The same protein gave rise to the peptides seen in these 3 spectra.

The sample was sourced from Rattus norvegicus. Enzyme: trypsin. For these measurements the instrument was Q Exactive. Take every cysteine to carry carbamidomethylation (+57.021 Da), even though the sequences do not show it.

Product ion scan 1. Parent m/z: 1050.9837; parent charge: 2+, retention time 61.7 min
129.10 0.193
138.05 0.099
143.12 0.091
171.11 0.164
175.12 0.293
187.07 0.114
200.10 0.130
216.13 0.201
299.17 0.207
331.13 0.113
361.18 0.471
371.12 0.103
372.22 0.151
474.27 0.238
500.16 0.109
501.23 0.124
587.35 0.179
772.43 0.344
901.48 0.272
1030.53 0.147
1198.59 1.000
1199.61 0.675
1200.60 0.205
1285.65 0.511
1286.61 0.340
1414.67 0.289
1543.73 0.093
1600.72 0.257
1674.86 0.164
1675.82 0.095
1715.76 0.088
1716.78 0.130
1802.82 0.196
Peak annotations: 175.12 -> y1 +R, 361.18 -> y3 +GE, 474.27 -> y4 +L, 587.35 -> y5 +L, 772.43 -> y7 +GQ, 901.48 -> y8 +E, 1030.53 -> y9 +E, 1198.59 -> y11 +PA, 1285.65 -> y12 +S, 1414.67 -> y13 +E, 1543.73 -> y14 +E, 1600.72 -> y15 +G, 1715.76 -> y16 +D, 1802.82 -> y17 +S, 171.11 -> b2 +VA, 299.17 -> b3 +Q, 501.23 -> b5 +SD, 143.12 -> a2, 187.07 -> internal-GE, 200.10 -> internal-AQ, 1716.78 -> y16 iso1
ID: VAQSDGEESPAEEGQLLGER (confidence 0.99)

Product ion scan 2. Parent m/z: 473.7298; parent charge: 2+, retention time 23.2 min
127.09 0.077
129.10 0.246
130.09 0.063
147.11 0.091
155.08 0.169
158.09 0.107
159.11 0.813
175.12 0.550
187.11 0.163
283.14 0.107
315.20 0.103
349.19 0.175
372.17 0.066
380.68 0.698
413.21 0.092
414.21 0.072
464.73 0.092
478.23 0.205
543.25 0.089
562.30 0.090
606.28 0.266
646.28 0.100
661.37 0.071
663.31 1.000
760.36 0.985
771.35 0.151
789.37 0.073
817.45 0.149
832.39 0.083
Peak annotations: 175.12 -> y1 +R, 349.19 -> y3 +SS, 478.23 -> y4 +E, 606.28 -> y5 +Q, 663.31 -> y6 +G, 760.36 -> y7 +P, 380.68 -> y7^2, 187.11 -> b2 +SV, 158.09 -> y1-NH3, 646.28 -> y6-NH3, 372.17 -> y7-NH3^2, 159.11 -> a2, 464.73 -> precursor-H2O^2, 127.09 -> internal-PG-CO, 155.08 -> internal-PG, 283.14 -> internal-PGQ
ID: SVPGQESSR (confidence 0.90)

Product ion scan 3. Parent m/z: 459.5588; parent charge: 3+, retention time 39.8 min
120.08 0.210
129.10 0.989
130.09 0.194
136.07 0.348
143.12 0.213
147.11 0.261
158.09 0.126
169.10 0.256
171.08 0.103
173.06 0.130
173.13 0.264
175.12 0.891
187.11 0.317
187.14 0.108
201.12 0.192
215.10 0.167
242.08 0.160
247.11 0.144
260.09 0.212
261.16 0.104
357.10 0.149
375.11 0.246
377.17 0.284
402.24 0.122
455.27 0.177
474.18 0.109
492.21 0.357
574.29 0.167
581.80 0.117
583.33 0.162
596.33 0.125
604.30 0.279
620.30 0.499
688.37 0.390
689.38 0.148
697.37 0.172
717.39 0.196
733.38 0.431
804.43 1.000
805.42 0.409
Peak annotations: 175.12 -> y1 +R, 377.17 -> y3 +SD, 492.21 -> y4 +D, 620.30 -> y5 +K, 733.38 -> y6 +L, 804.43 -> y7 +A, 581.80 -> y11^2, 215.10 -> b2 +VD, 474.18 -> b5 +GSD, 158.09 -> y1-NH3, 187.11 -> a2, 242.08 -> internal-DGS-H2O, 260.09 -> internal-DGS, 375.11 -> internal-DGSD
ID: VDGSDVALKDSDR (confidence 0.99)

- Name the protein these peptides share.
  Protein transport protein Sec31A (Sec31a, Q9Z2Q1).

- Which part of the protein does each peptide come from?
  VDGSDVALKDSDR (510-522), VAQSDGEESPAEEGQLLGER (523-542), SVPGQESSR (793-801).

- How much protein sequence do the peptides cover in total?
  42 of its 1249 residues (3%).